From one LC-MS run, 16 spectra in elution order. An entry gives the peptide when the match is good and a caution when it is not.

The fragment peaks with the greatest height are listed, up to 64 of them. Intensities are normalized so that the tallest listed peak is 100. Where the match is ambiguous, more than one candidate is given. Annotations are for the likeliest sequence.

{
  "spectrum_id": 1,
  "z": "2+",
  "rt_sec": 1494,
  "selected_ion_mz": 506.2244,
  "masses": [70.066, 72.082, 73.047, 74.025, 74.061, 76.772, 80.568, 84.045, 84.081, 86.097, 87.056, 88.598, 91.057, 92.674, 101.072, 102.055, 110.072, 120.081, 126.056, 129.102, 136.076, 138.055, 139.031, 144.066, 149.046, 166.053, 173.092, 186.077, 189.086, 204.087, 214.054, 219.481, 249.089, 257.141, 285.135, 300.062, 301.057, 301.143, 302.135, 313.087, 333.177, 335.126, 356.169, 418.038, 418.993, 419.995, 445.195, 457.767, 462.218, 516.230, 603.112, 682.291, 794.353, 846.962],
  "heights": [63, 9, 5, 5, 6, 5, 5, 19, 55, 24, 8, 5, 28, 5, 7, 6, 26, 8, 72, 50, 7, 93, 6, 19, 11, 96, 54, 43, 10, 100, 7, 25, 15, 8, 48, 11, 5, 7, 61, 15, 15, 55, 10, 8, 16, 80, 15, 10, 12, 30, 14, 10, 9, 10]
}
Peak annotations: nothing assigned
Sequence: no reliable match

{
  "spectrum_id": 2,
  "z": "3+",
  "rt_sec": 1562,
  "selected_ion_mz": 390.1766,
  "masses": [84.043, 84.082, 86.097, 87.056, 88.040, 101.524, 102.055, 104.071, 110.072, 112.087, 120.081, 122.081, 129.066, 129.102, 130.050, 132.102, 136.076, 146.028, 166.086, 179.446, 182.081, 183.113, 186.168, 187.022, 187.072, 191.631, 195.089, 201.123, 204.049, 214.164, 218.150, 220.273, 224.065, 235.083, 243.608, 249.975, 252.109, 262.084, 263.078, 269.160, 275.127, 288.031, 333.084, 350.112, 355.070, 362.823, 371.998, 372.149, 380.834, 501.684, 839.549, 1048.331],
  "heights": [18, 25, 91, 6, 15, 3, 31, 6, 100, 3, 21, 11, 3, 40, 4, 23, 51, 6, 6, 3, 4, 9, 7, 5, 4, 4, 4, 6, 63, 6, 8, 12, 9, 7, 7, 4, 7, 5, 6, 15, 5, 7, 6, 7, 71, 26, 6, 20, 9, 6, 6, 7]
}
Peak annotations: nothing assigned
Sequence: no confident match

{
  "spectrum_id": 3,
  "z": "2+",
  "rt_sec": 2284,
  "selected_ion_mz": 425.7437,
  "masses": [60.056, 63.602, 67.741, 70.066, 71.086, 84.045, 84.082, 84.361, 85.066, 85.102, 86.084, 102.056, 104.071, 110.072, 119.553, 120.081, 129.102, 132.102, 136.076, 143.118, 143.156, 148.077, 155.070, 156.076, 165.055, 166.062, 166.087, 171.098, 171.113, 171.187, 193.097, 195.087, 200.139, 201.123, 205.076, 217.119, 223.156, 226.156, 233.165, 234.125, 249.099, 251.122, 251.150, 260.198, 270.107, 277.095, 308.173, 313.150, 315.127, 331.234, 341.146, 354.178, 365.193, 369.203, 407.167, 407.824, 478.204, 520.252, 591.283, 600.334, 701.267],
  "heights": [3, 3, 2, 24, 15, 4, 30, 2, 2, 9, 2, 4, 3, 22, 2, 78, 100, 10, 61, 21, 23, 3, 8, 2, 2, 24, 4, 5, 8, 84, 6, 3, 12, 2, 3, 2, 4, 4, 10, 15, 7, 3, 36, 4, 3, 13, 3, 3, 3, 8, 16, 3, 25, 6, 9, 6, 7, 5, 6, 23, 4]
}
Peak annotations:
70.066	imm P
84.082	imm K-17
110.072	imm H
132.102	y1
223.156	a2
251.150	b2
260.198	y2
308.173	b3
331.234	y3
369.203	y7^2
520.252	b5
591.283	b6
600.334	y6
Sequence: IHGPDAKL, 90%
Modifications: none; Mass error: +2.3 ppm; Source protein: Neuroblast differentiation-associated protein AHNAK (AHNAK, Q09666); Order not shown by the fragments: P4-D5

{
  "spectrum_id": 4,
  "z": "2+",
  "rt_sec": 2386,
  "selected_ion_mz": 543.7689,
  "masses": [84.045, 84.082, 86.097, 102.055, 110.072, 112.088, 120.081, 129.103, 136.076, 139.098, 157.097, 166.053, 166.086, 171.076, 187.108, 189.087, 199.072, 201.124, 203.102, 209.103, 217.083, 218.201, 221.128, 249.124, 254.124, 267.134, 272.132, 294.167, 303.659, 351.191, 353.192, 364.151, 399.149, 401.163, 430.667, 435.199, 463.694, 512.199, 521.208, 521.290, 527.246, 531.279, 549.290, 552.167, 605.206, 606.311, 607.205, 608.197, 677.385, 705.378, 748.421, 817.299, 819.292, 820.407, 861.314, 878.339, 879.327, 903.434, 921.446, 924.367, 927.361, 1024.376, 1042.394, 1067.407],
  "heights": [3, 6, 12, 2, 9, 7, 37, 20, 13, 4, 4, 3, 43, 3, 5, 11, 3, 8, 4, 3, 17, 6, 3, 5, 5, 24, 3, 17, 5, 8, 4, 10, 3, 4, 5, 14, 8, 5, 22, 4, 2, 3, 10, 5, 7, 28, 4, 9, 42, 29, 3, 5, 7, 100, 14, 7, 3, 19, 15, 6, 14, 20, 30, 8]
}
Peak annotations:
110.072	imm H
112.088	imm R-17
120.081	imm F
129.103	internal-GV-28
157.097	internal-GV
166.086	y1
189.087	internal-DT-28
199.072	internal-DT-18
217.083	internal-DT
249.124	y2-18
267.134	y2
294.167	b2
303.659	b6^2
351.191	b3
353.192	b7^2
364.151	y3-18
531.279	b5-18
549.290	b5
606.311	b6
677.385	a7
705.378	b7
820.407	b8
921.446	b9
Sequence: RHGPTGVDTF, 99%
Modifications: none; Mass error: -2.0 ppm; Source protein: Puratrophin-1 (PLEKHG4, Q58EX7); Order not shown by the fragments: R1-H2, P4-T5

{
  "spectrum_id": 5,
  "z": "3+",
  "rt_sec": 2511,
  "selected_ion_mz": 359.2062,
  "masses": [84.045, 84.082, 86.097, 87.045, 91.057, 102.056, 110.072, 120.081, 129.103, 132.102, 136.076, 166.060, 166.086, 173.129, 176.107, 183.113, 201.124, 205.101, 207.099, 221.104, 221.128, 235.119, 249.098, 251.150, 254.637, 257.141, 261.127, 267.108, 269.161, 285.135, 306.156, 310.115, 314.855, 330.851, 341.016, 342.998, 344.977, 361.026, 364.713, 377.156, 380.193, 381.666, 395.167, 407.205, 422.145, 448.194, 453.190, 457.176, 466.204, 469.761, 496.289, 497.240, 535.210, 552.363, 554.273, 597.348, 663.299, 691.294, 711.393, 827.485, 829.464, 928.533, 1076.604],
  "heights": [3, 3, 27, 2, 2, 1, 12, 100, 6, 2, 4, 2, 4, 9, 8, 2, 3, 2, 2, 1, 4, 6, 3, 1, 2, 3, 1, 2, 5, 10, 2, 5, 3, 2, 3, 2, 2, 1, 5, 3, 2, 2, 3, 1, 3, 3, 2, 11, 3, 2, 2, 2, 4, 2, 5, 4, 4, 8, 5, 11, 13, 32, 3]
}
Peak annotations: nothing assigned
Sequence: unassigned

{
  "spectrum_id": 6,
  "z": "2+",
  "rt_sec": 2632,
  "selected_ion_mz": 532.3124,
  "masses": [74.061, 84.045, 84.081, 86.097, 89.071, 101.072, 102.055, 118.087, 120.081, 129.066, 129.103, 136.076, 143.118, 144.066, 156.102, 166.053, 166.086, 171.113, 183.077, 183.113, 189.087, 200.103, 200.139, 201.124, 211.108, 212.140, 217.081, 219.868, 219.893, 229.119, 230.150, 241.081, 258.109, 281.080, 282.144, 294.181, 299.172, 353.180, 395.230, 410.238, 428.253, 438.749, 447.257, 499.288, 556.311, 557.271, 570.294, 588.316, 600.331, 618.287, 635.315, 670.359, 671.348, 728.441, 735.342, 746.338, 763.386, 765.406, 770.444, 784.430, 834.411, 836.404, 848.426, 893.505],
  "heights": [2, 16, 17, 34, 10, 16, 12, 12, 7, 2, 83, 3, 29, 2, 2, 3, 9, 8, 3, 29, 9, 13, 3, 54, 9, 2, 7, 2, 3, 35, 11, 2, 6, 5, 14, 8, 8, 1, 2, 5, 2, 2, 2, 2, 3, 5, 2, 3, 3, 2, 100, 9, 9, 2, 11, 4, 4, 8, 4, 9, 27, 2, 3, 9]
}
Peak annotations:
74.061	imm T
84.045	imm E-18
84.081	imm K-17
86.097	imm L/I
101.072	imm Q
102.055	imm E
120.081	imm F
143.118	a2
166.086	y1
171.113	b2
294.181	y2
395.230	y3
410.238	b4-18
428.253	b4
438.749	y7-17^2
447.257	y7^2
556.311	b5
765.406	y6
770.444	b7
893.505	y7
Sequence: AVKEQITKF, 99%
Modifications: none; Mass error: +2.7 ppm; Source protein: Heat shock 70 kDa protein 4L (HSPA4L, O95757); Order not shown by the fragments: A1-V2

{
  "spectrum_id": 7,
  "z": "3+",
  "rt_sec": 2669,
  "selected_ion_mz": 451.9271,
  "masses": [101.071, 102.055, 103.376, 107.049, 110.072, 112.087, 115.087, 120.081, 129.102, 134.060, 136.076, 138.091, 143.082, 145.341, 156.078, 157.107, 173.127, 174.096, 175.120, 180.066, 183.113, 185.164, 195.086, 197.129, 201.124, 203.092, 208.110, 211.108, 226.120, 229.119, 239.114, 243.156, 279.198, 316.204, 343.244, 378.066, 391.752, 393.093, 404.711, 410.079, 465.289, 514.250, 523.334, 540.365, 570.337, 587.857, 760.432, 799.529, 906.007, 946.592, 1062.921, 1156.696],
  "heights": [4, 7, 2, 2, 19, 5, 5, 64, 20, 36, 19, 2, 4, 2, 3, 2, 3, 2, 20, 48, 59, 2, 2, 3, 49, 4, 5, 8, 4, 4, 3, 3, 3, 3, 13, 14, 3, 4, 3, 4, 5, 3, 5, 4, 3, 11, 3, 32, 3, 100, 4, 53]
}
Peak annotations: nothing assigned
Sequence: no peptide assigned

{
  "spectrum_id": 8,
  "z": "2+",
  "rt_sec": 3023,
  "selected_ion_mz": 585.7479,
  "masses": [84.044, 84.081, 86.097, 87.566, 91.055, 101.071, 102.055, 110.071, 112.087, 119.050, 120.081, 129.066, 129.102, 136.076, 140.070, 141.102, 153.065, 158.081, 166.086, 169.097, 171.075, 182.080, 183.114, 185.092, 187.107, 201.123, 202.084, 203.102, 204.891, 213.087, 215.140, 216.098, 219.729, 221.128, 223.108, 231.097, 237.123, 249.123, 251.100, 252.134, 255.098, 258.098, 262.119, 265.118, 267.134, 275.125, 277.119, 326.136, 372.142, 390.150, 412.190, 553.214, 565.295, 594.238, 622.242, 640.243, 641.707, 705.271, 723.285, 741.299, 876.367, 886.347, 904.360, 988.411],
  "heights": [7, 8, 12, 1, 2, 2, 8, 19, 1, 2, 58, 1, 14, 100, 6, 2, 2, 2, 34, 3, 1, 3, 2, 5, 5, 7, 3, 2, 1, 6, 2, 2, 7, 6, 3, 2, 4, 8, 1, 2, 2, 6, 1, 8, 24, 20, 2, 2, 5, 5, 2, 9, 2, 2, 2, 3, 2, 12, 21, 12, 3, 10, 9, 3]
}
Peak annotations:
110.071	imm H
120.081	imm F
136.076	imm Y
166.086	y1
237.123	internal-TY-28
249.123	y2-18
265.118	internal-TY
267.134	y2
275.125	b2
372.142	b3-18
390.150	b3
412.190	y3-18
553.214	b4
622.242	b5-18
640.243	b5
723.285	b6-18
741.299	b6
876.367	a7
886.347	b7-18
904.360	b7
Sequence: HHDYSTYTF, 99%
Modifications: none; Mass error: +3.0 ppm; Source protein: NADH dehydrogenase [ubiquinone] flavoprotein 3, mitochondrial (NDUFV3, P56181); Order not shown by the fragments: none

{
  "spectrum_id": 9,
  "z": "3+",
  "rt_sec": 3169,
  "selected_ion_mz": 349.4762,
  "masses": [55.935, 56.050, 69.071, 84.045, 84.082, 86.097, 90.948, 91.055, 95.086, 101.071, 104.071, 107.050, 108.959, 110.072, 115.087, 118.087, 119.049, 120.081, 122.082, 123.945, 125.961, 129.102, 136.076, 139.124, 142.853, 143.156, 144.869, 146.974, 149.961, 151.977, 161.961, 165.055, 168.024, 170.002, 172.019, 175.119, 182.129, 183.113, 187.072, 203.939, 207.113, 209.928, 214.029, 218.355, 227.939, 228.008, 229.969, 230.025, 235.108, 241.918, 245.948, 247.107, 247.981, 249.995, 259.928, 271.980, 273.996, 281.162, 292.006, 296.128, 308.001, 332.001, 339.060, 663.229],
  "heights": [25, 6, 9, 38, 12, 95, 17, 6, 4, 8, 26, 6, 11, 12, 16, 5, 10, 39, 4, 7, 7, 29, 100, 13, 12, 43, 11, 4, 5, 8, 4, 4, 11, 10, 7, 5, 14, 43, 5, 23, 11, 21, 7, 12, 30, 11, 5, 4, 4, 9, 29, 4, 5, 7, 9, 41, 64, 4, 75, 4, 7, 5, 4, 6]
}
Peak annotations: nothing assigned
Sequence: none found

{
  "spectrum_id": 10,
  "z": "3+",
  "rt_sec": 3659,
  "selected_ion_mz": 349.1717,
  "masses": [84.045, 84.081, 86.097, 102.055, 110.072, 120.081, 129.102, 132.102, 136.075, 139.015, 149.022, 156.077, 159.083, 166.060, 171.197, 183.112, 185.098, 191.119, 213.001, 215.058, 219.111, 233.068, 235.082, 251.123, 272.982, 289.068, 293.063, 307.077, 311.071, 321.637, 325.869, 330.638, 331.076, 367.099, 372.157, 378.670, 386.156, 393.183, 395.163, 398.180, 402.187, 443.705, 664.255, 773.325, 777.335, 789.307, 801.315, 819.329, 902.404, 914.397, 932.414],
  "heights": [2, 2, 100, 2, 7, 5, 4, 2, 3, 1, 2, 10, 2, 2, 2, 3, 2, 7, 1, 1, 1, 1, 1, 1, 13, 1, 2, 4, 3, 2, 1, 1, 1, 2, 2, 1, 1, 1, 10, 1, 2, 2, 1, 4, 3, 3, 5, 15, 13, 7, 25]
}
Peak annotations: nothing assigned
Sequence: no reliable match

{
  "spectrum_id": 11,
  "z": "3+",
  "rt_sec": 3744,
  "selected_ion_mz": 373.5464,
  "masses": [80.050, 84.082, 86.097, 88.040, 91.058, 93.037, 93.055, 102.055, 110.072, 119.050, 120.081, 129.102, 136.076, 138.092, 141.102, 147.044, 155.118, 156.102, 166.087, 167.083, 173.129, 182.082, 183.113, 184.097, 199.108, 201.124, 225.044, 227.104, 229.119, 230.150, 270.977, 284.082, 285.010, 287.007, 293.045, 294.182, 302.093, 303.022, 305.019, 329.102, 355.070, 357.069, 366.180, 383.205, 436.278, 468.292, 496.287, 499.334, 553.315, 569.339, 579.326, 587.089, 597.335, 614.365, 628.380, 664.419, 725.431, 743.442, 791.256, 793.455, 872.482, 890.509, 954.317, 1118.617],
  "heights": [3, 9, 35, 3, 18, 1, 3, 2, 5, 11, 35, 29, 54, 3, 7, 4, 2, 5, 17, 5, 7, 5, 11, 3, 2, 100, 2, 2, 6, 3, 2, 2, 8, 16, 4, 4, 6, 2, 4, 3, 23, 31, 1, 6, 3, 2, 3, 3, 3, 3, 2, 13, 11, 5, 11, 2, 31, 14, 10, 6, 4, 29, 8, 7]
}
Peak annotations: nothing assigned
Sequence: no peptide assigned

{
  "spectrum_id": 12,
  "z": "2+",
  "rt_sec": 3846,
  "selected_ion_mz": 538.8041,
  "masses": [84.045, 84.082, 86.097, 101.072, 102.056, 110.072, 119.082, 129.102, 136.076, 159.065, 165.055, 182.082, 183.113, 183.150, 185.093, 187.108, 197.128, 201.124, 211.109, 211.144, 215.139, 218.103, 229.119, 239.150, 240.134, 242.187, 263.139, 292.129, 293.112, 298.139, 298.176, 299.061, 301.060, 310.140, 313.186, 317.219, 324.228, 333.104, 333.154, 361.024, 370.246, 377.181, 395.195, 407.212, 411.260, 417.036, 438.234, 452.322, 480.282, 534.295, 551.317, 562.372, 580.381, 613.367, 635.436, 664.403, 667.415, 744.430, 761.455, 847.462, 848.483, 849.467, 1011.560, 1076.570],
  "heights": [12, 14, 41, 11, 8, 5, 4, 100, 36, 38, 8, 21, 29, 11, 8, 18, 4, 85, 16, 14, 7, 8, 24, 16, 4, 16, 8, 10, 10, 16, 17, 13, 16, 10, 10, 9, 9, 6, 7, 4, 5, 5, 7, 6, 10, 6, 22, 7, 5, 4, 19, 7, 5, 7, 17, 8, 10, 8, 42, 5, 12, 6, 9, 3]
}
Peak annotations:
84.045	imm E-18
84.082	imm K-17
86.097	imm L/I
101.072	imm Q
102.056	a1
136.076	imm Y
182.082	y1
183.150	internal-PL-28
185.093	internal-SP
187.108	internal-VS
201.124	a2
211.109	b2-18
211.144	internal-PL
229.119	b2
242.187	internal-LK
292.129	y2-18
293.112	y2-17
298.139	b3-18
298.176	internal-SPL
310.140	y2
324.228	internal-PLL
370.246	internal-LKQ
395.195	b4-18
411.260	internal-SPLL
438.234	y3
452.322	internal-PLLK
534.295	y4-17
551.317	y4
580.381	internal-PLLKQ
664.403	y5
744.430	y6-17
761.455	y6
848.483	y7
Sequence: EVSPLLKQY, 99%
Modifications: none; Mass error: +2.1 ppm; Source protein: Negative elongation factor B (NELFB, Q8WX92); Order not shown by the fragments: E1-V2

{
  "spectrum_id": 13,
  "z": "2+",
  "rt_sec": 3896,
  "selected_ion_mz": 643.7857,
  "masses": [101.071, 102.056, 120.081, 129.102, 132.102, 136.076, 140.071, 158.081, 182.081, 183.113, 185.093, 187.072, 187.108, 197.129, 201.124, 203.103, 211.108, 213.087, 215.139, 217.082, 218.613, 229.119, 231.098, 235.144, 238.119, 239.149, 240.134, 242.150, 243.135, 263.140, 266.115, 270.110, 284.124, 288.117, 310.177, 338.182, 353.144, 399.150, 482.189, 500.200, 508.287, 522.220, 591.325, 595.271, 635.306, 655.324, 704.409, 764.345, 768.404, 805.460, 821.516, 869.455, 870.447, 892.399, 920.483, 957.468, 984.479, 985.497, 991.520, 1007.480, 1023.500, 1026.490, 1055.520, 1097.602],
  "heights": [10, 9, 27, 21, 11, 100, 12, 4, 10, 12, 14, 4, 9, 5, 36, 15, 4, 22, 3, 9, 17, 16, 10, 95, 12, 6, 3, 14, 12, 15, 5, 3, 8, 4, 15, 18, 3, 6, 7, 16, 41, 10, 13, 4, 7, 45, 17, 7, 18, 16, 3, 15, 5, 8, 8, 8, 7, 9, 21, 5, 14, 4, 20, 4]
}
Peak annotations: nothing assigned
Sequence: no peptide assigned

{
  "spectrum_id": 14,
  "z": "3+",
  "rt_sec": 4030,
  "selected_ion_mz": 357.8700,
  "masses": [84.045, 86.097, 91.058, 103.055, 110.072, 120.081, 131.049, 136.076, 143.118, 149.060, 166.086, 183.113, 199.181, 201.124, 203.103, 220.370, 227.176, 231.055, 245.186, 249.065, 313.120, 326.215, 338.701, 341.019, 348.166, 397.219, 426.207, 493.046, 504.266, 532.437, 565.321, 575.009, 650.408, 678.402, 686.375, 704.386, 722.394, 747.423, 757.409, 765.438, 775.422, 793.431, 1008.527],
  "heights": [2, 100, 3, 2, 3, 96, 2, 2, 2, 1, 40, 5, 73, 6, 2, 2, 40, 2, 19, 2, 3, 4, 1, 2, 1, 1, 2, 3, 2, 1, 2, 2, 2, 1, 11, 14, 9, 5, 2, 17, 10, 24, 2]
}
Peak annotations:
84.045	imm E-18
86.097	imm L/I
110.072	imm H
120.081	imm F
166.086	y1
201.124	a2
348.166	b3-18
397.219	b7^2
504.266	b4-18
704.386	b6-18
722.394	b6
765.438	a7
775.422	b7-18
793.431	b7
Sequence: EVHRLSALF, 90%
Modifications: none; Mass error: +0.8 ppm; Source protein: Golgin subfamily B member 1 (GOLGB1, Q14789); Order not shown by the fragments: E1-S6

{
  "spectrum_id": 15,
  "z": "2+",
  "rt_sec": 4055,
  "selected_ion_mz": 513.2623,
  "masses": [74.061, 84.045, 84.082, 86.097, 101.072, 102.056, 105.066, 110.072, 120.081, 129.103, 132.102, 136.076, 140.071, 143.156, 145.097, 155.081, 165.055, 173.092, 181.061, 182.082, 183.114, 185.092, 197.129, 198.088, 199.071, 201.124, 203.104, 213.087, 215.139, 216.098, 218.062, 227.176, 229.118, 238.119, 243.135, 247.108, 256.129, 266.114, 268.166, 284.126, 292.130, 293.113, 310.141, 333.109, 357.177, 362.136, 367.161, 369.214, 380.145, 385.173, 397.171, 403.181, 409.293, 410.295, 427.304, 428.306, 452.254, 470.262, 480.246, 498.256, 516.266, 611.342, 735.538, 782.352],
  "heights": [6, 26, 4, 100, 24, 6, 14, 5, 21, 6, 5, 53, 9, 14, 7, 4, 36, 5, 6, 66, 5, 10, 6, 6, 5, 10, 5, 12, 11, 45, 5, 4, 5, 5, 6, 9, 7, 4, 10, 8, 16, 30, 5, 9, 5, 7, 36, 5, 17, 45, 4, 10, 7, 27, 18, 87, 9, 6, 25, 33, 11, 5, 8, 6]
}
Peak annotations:
74.061	imm T
84.045	imm E-18
86.097	imm L/I
101.072	imm Q
102.056	a1
136.076	imm Y
182.082	y1
203.104	a2
213.087	b2-18
284.126	b3-18
292.130	y2-18
293.113	y2-17
310.141	y2
380.145	y3-17
385.173	b4-18
397.171	y3
403.181	b4
498.256	b5-18
516.266	b5
611.342	b6-18
Sequence: ETATIISQY, 95%
Modifications: none; Mass error: +2.3 ppm; Source protein: Nectin-3 (NECTIN3, Q9NQS3); Order not shown by the fragments: E1-T4

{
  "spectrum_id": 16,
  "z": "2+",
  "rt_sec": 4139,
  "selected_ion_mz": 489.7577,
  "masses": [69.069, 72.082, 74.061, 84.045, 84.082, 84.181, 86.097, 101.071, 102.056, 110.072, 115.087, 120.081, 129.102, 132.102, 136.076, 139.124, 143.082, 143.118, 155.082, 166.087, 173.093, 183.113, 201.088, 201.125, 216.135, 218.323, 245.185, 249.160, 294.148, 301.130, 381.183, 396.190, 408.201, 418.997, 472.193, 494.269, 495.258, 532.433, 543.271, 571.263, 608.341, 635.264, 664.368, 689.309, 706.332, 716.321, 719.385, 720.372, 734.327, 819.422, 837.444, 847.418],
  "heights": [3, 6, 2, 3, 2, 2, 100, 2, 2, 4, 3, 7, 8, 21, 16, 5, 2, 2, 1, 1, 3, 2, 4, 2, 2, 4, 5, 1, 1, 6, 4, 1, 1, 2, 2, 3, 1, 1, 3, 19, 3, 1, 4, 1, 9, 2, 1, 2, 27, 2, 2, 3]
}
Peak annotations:
72.082	imm V
86.097	imm L/I
110.072	imm H
132.102	y1
136.076	imm Y
245.185	y2
301.130	b2
472.193	b5
543.271	a6
571.263	b6
706.332	a7
716.321	b7-18
734.327	b7
847.418	b8
Sequence: YHGGGVYII, 90%
Modifications: none; Mass error: +3.9 ppm; Source protein: Serine/threonine-protein kinase RIO1 (RIOK1, Q9BRS2); Order not shown by the fragments: Y1-H2

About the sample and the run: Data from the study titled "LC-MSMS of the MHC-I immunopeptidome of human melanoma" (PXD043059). The biological source of the sample is Homo sapiens. Conditions of this sample: extract: MHC class I immunoprecipitated peptides. Protease: none. Run on orbitrap.